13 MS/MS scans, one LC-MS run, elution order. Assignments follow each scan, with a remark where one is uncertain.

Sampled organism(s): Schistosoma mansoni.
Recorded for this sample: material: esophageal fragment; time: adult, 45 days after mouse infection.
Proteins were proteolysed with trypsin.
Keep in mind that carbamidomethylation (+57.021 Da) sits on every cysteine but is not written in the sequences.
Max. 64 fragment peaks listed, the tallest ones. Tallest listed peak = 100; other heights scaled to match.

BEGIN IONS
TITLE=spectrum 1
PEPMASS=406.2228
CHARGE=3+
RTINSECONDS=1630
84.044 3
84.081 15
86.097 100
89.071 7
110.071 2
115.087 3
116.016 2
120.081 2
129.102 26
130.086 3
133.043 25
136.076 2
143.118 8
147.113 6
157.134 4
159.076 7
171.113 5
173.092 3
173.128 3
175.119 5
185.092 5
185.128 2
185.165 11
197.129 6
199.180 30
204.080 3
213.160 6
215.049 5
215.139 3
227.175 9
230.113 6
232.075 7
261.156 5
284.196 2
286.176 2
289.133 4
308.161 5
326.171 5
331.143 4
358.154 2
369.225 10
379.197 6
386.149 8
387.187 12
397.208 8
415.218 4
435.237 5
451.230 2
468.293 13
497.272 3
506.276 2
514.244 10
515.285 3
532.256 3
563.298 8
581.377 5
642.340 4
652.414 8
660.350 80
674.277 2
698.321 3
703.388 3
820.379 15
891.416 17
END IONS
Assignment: LLVACPGACKK
Match confidence: 0.99
Chemical formula: C52H93N15O14S2; Precursor mass error: -0.2 ppm; Bonds covered: 8 of 10
Peak labels: [(84.081, "immonium K-NH3"), (86.097, "immonium L/I"), (129.102, "y1-H2O"), (130.086, "y1-NH3"), (133.043, "immonium C(cam)"), (143.118, "internal VA-CO"), (147.113, "y1"), (171.113, "internal VA"), (185.165, "internal LV-CO"), (199.180, "a2"), (204.080, "internal AC-CO"), (213.160, "internal LV"), (227.175, "b2"), (232.075, "internal AC"), (284.196, "internal LVA"), (289.133, "internal CK"), (331.143, "internal VAC"), (386.149, "internal ACPG"), (435.237, "y3"), (506.276, "y4"), (514.244, "internal PGACK"), (563.298, "y5"), (660.350, "y6"), (820.379, "y7"), (891.416, "y8")]

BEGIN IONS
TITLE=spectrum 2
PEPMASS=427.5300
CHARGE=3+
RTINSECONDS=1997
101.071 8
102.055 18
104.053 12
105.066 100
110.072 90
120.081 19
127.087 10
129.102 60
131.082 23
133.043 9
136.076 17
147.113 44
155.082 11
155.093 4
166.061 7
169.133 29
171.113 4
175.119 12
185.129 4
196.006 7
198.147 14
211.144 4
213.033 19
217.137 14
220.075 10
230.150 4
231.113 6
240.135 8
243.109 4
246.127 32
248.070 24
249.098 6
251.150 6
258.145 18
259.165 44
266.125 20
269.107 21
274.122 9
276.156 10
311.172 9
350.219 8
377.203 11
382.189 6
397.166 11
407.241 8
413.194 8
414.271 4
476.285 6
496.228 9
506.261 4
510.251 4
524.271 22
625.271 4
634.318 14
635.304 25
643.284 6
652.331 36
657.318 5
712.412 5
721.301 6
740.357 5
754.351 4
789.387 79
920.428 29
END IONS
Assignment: SCLMHQFTEK
Match confidence: 0.99
Chemical formula: C54H85N15O17S2; Precursor mass error: -0.6 ppm; Bonds covered: 8 of 9
Peak labels: [(101.071, "immonium Q"), (102.055, "immonium E"), (104.053, "immonium M"), (110.072, "immonium H"), (120.081, "immonium F"), (129.102, "y1-H2O"), (133.043, "immonium C(cam)"), (147.113, "y1"), (220.075, "a2"), (246.127, "internal CL-CO"), (248.070, "b2"), (258.145, "y2-H2O"), (266.125, "internal HQ"), (269.107, "internal MH"), (274.122, "internal CL"), (276.156, "y2"), (377.203, "y3"), (382.189, "internal LMH"), (397.166, "internal MHQ"), (413.194, "internal HQF"), (506.261, "y4-H2O"), (510.251, "internal LMHQ"), (524.271, "y4"), (634.318, "y5-H2O"), (635.304, "y5-NH3"), (652.331, "y5"), (789.387, "y6"), (920.428, "y7")]

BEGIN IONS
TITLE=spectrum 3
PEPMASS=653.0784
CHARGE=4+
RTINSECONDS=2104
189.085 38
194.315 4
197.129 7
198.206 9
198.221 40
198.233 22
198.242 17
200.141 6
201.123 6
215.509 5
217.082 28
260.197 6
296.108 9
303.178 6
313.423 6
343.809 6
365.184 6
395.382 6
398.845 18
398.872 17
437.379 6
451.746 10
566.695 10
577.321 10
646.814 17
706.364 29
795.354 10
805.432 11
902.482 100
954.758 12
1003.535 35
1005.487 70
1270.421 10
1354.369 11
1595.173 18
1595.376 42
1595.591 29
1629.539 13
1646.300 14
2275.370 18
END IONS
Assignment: SEPPATTEESVKNHVTPVESETIK
Match confidence: 0.90
Chemical formula: C111H181N29O43; Precursor mass error: -0.9 ppm; Bonds covered: 7 of 23
Peak labels: [(189.085, "a2"), (197.129, "internal PV"), (201.123, "internal VT"), (217.082, "b2"), (260.197, "y2"), (451.746, "y8++"), (577.321, "y5"), (706.364, "y6"), (795.354, "b8-H2O"), (805.432, "y7"), (902.482, "y8"), (1003.535, "y9")]

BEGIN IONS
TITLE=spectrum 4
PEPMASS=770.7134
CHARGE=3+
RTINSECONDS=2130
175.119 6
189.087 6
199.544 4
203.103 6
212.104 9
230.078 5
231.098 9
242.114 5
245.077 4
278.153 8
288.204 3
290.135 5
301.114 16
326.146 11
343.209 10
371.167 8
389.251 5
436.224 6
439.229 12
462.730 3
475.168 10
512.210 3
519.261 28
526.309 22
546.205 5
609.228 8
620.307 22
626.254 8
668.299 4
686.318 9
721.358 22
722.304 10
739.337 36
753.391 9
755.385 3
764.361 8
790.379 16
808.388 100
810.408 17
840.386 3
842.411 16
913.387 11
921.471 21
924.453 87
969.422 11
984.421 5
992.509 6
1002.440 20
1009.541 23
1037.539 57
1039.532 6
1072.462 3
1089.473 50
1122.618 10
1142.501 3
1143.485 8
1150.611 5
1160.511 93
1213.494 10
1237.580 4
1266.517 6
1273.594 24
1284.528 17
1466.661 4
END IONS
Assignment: SVRPSPEGNLLASCSNDHTIR
Match confidence: 0.99
Chemical formula: C94H156N32O34S; Precursor mass error: +0.1 ppm; Bonds covered: 14 of 20
Peak labels: [(175.119, "y1"), (230.078, "internal ND"), (288.204, "y2"), (301.114, "internal EGN"), (343.209, "b3"), (389.251, "y3"), (462.730, "b9++"), (526.309, "y4"), (753.391, "b7"), (755.385, "y6"), (810.408, "b8"), (842.411, "y7"), (924.453, "b9"), (1002.440, "y8"), (1009.541, "a10"), (1037.539, "b10"), (1089.473, "y9"), (1142.501, "y10-H2O"), (1143.485, "y10-NH3"), (1150.611, "b11"), (1160.511, "y10"), (1273.594, "y11")]

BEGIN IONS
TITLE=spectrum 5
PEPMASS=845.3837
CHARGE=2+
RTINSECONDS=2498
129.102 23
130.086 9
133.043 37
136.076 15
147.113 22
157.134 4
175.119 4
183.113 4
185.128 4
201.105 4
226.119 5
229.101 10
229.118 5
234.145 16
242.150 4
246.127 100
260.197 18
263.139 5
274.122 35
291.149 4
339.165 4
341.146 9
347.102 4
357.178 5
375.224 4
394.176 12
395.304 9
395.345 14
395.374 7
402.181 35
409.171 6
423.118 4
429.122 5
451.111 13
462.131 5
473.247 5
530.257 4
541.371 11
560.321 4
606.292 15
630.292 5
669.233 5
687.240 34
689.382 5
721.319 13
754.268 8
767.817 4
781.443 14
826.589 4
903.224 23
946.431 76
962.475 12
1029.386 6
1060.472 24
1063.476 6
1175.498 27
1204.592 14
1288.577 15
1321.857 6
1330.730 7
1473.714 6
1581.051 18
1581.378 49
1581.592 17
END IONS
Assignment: CIQLDNPQDCADIK
Match confidence: 0.99
Chemical formula: C68H112N20O26S2; Precursor mass error: +1.8 ppm; Bonds covered: 10 of 13
Peak labels: [(129.102, "y1-H2O"), (130.086, "y1-NH3"), (133.043, "a1"), (147.113, "y1"), (226.119, "internal PQ"), (229.118, "internal LD"), (242.150, "internal IQ"), (246.127, "a2"), (260.197, "y2"), (274.122, "b2"), (341.146, "internal PQD"), (347.102, "internal DCA"), (357.178, "internal QLD"), (375.224, "y3"), (402.181, "b3"), (462.131, "internal DCAD"), (606.292, "y5"), (630.292, "b5"), (687.240, "internal PQDCAD"), (721.319, "y6"), (946.431, "y8"), (1060.472, "y9"), (1175.498, "y10"), (1288.577, "y11")]

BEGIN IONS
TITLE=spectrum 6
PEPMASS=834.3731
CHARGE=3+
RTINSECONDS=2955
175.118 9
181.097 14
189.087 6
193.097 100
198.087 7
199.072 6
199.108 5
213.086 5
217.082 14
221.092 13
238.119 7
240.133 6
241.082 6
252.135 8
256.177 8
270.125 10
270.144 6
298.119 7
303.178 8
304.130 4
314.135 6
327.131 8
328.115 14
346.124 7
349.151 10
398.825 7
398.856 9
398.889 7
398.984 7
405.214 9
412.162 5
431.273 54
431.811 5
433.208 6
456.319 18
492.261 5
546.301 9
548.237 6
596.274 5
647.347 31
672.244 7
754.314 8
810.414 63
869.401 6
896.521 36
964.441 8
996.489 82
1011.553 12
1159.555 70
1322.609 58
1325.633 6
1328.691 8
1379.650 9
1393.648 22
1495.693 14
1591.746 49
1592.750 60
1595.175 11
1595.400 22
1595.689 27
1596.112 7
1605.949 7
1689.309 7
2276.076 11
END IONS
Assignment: GYQSEETDPTAYYWYTDQRK
Match confidence: 0.90
Chemical formula: C112H153N27O39; Precursor mass error: +6.2 ppm; Bonds covered: 11 of 19
Peak labels: [(181.097, "internal PT-H2O"), (189.087, "internal SE-CO"), (193.097, "a2"), (199.072, "internal SE-H2O"), (199.108, "internal PT"), (213.086, "internal DP"), (217.082, "internal SE"), (221.092, "b2"), (252.135, "internal PTA-H2O"), (270.144, "internal PTA"), (314.135, "internal TDP"), (327.131, "internal YY"), (328.115, "internal SEE-H2O"), (346.124, "internal SEE"), (349.151, "b3"), (431.273, "y3"), (433.208, "internal PTAY"), (546.301, "y4"), (596.274, "internal PTAYY"), (647.347, "y5"), (810.414, "y6"), (996.489, "y7"), (1159.555, "y8"), (1322.609, "y9"), (1393.648, "y10"), (1591.746, "y12"), (1592.750, "y12 isotope")]

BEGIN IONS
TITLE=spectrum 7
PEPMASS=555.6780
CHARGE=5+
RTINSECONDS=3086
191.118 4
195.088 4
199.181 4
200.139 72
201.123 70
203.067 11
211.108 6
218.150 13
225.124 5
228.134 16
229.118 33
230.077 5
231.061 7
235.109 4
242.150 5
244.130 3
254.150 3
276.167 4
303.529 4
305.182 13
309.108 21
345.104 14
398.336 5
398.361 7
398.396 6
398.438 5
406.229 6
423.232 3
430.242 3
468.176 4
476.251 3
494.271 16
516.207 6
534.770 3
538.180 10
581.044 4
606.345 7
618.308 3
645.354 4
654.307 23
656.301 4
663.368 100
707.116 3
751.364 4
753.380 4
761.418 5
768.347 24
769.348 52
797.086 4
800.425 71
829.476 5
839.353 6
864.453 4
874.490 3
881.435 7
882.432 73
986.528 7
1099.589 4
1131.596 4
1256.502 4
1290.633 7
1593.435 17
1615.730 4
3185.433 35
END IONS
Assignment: NLDDNIDDKRLEEAFSVHGSITSAK
Match confidence: 0.90
Chemical formula: C117H188N34O44; Precursor mass error: +0.6 ppm; Bonds covered: 8 of 24
Peak labels: [(195.088, "internal HG"), (200.139, "a2"), (201.123, "y2-NH3"), (203.067, "internal DD-CO"), (211.108, "b2-NH3"), (218.150, "y2"), (228.134, "b2"), (229.118, "internal LD"), (230.077, "internal DN"), (231.061, "internal DD"), (235.109, "internal FS"), (244.130, "internal DK"), (305.182, "y3"), (345.104, "internal DDN"), (406.229, "y4"), (606.345, "y6"), (645.354, "y7-H2O"), (663.368, "y7"), (800.425, "y8"), (986.528, "y10")]

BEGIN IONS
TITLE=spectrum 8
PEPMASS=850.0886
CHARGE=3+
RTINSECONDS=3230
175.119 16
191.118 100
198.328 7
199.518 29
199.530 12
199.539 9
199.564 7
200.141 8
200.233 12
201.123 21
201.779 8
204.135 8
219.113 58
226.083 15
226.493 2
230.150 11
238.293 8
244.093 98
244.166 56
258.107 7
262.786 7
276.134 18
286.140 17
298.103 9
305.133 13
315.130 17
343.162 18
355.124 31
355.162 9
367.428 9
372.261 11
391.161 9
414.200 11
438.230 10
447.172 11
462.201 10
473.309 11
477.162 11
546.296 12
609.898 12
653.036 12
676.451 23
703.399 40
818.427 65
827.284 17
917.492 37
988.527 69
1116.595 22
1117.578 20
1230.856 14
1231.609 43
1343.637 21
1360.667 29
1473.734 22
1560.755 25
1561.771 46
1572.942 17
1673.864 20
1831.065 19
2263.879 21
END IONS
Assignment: AFQDAGLGDISLENEAVDTETKPK
Match confidence: 0.99
Chemical formula: C109H174N28O42; Precursor mass error: +3.9 ppm; Bonds covered: 15 of 23
Peak labels: [(191.118, "a2"), (201.123, "internal IS"), (219.113, "b2"), (230.150, "internal TK"), (244.093, "internal QD"), (244.166, "y2"), (276.134, "internal FQ"), (286.140, "internal LGD"), (315.130, "internal QDA"), (343.162, "internal GLGD"), (372.261, "y3"), (391.161, "internal FQD"), (414.200, "internal NEAV"), (447.172, "internal DTET"), (462.201, "b4"), (473.309, "y4"), (703.399, "y6"), (818.427, "y7"), (917.492, "y8"), (988.527, "y9"), (1117.578, "y10"), (1231.609, "y11"), (1343.637, "y12-NH3"), (1360.667, "y12"), (1473.734, "y13"), (1560.755, "y14"), (1561.771, "y14 isotope"), (1673.864, "y15")]

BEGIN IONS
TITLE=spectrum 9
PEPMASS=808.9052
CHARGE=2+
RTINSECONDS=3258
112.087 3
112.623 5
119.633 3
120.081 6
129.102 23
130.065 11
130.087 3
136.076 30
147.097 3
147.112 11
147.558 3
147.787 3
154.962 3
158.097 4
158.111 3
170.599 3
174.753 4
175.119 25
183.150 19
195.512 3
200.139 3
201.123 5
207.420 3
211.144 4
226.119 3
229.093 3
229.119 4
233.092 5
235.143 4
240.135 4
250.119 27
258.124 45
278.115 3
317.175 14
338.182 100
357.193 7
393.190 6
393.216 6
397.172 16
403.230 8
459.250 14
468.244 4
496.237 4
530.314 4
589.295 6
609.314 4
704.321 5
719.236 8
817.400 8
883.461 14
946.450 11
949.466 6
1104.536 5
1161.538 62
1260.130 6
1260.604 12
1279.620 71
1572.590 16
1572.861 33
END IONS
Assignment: WAVVSQELDADVER
Match confidence: 0.90
Chemical formula: C70H109N19O25; Precursor mass error: +7.2 ppm; Bonds covered: 9 of 13
Peak labels: [(112.087, "immonium R-NH3"), (175.119, "y1"), (258.124, "b2"), (357.193, "b3"), (403.230, "y3"), (589.295, "y5"), (704.321, "y6"), (817.400, "y7"), (946.450, "y8"), (1161.538, "y10"), (1260.604, "y11")]

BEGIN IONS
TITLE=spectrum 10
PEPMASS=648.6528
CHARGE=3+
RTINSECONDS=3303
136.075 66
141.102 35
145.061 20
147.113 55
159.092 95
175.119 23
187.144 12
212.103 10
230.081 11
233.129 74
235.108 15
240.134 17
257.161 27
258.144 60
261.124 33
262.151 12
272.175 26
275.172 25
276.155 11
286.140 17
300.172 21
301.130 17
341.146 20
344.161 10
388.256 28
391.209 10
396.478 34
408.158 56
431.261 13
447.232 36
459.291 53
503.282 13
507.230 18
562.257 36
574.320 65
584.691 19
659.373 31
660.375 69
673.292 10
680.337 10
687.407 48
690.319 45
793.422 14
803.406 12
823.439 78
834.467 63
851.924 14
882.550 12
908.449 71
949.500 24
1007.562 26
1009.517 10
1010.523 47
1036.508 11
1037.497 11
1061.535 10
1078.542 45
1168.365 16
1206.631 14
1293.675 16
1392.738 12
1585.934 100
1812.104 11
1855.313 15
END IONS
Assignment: GSPYM(ox)VSKEDFLDALQK
Match confidence: 0.99
Chemical formula: C86H134N20O29S; Precursor mass error: +1.0 ppm; Bonds covered: 14 of 16
Peak labels: [(136.075, "immonium Y"), (145.061, "b2"), (147.113, "y1"), (257.161, "y2-H2O"), (258.144, "y2-NH3"), (275.172, "y2"), (388.256, "y3"), (408.158, "internal PYM(ox)"), (459.291, "y4"), (507.230, "internal PYM(ox)V"), (574.320, "y5"), (687.407, "y6"), (834.467, "y7"), (851.924, "y14++"), (949.500, "y8"), (1078.542, "y9"), (1206.631, "y10"), (1293.675, "y11"), (1392.738, "y12")]

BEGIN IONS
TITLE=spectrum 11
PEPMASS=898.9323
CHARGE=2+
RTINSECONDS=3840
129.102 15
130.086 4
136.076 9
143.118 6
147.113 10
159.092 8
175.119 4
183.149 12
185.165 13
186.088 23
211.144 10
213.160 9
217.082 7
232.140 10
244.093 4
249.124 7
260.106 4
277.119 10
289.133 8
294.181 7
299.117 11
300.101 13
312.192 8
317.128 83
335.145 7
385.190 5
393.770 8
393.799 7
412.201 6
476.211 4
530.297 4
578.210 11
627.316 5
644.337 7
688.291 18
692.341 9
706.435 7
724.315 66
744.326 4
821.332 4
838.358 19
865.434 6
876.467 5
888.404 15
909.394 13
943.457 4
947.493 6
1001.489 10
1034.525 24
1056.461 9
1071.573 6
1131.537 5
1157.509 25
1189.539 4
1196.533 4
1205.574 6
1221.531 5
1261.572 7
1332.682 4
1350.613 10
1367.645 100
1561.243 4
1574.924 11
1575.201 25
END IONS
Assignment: QGMLPLTFANPSDYDK
Match confidence: 0.99
Chemical formula: C80H121N19O26S; Precursor mass error: +2.8 ppm; Bonds covered: 9 of 15
Peak labels: [(129.102, "y1-H2O"), (130.086, "y1-NH3"), (136.076, "immonium Y"), (147.113, "y1"), (183.149, "internal LP-CO"), (186.088, "b2"), (211.144, "internal LP"), (249.124, "internal TF"), (289.133, "a3"), (294.181, "internal PLT-H2O"), (299.117, "b3-H2O"), (300.101, "b3-NH3"), (312.192, "internal PLT"), (317.128, "b3"), (412.201, "b4-H2O"), (530.297, "internal PLTFA"), (578.210, "internal PSDYD"), (644.337, "internal PLTFAN"), (724.315, "y6"), (821.332, "y7-NH3"), (838.358, "y7"), (909.394, "y8"), (1056.461, "y9"), (1157.509, "y10"), (1350.613, "y12-NH3"), (1367.645, "y12")]
Apparently also in the isolation window: VLTVEDHAPEGGIGDAVSAALSQCGIK, 3+, precursor 898.79. Ions: b2 213.160, y6 692.341, y9 947.493, y10 1034.525, b12 1205.574

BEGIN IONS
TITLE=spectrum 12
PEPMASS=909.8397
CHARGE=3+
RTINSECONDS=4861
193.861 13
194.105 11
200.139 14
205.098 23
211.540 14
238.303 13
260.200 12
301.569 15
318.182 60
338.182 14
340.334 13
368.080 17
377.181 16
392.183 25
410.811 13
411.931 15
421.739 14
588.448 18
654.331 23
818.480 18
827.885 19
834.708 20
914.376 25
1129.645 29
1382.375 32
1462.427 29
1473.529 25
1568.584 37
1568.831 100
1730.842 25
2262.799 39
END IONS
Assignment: FGLIQDAKLPDASLETPIATILWSK
Match confidence: 0.60
Alternative assignments: anything else (confidence 0.40)
Peak labels: [(205.098, "b2"), (318.182, "b3"), (818.480, "y7"), (1129.645, "y10")]

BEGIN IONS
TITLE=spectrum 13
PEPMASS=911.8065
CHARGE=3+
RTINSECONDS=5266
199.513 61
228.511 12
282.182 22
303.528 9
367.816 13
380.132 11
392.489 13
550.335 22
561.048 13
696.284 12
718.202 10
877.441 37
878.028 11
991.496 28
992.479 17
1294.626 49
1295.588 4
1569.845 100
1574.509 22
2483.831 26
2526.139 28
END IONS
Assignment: TTSELVDIPLAWITTTNPDDYVIR
Match confidence: 0.60
Alternative assignments: anything else (confidence 0.40)
Peak labels: [(282.182, "internal PLA"), (550.335, "y4"), (877.441, "y7"), (991.496, "y8"), (1294.626, "y11")]